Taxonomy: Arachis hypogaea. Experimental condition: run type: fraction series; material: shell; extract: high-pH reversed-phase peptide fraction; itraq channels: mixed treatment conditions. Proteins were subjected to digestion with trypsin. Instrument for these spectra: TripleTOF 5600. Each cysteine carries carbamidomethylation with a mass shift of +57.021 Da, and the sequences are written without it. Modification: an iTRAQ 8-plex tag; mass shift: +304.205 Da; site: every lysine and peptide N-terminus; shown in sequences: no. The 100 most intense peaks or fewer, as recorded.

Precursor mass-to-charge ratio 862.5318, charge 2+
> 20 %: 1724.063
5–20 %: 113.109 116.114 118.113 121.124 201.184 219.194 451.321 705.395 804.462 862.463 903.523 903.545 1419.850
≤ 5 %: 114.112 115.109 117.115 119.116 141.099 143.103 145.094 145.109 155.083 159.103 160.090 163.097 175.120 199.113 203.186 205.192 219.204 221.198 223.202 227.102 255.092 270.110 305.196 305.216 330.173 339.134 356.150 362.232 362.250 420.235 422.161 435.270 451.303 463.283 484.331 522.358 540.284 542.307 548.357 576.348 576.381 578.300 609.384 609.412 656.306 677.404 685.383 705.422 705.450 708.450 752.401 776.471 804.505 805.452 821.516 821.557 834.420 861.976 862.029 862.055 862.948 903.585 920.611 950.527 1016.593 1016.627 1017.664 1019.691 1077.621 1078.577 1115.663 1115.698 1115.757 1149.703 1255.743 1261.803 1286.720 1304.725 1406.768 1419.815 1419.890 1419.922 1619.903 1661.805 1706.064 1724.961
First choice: GTLEVVLVSAK
Confidence: confident
PTMs: only the fixed ones
Elemental formula: C64[13C]14H138N18[15N]2O22
Theoretical neutral mass: 1723.0705 Da
Intensity explained: 26%
Protein's organism: Arachis hypogaea
Neutral mass: 1723.049 Da
Order taken from the database: L3-E4
Fragment assignments: 113.11 reporter, 114.11 reporter, 115.11 reporter, 116.11 reporter, 117.12 reporter, 118.11 reporter, 119.12 reporter, 362.23 b1, 451.32 y1, 463.28 b2, 522.36 y2, 609.38 y3, 705.42 b4, 708.45 y4, 804.46 b5, 804.51 y5-NH3, 903.55 b6, 903.59 y6-NH3, 920.61 y6, 1016.63 b7, 1019.69 y7, 1115.70 b8, 1255.74 b10-H2O, 1261.80 y9